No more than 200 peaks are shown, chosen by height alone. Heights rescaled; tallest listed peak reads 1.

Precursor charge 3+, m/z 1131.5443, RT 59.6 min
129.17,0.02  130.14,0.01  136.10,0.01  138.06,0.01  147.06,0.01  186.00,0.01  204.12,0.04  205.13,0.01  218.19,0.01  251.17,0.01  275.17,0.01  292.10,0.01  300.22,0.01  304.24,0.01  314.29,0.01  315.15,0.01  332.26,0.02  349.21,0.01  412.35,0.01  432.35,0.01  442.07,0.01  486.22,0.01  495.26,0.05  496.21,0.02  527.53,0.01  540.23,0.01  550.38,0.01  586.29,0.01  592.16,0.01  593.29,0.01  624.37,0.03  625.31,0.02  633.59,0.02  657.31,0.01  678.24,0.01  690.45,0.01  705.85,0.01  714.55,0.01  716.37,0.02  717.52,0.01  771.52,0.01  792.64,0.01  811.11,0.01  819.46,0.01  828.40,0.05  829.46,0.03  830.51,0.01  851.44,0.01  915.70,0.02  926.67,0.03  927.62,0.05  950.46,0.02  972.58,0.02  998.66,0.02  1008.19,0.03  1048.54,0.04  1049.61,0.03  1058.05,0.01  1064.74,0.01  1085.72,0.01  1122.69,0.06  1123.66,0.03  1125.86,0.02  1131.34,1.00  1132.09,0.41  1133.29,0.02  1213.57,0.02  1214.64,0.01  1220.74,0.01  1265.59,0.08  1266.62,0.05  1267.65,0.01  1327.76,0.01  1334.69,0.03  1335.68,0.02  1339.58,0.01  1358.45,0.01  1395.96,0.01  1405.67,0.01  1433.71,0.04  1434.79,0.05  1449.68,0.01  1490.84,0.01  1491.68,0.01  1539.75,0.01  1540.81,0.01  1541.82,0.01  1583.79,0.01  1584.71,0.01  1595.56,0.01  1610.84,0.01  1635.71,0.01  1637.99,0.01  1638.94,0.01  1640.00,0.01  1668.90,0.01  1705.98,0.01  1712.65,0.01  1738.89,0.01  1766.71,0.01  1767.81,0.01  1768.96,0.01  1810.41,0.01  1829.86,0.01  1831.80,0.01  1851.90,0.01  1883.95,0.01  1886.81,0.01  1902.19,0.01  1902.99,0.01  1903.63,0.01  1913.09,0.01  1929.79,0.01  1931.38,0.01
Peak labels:
Imm-Y	136.10
y2	304.24
b8++	442.07
y9++	527.53
y11++	633.59
y17+++	657.31
y6	716.37
y16++	927.62
b17++	972.58
b18++	1008.19
b19++	1064.74
precursor-H2O+++	1125.86
b11-H2O	1220.74
y11	1265.59
y11 iso1	1266.62
b24++	1339.58
y13	1449.68
y27-H2O++	1490.84
b14	1539.75
b14 iso1	1540.81
Likeliest peptide: EQHTDGTLKEVGEDYQIAIPDSHLPVSEER [strong, 90%]
Elemental formula: C145H226N40O54
Mass error: -1.7 ppm
Backbone bonds with an ion: 9 of 29
From protein: Rho guanine nucleotide exchange factor 12 (ARHGEF12, Q9NZN5)
Measured neutral mass: 3391.611 Da

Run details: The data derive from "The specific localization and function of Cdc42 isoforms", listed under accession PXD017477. organism=Homo sapiens. Sample conditions: strain: HEK; material: cell lysate; extract: GFP-Trap immunoprecipitation, on-bead trypsin/LysC digest; time: 2 days after transfection. The enzyme used for digestion was trypsin. Tandem mass spectra were obtained on Orbitrap Fusion by means of HCD fragmentation. Fragment m/z values are accurate only to about 0.5.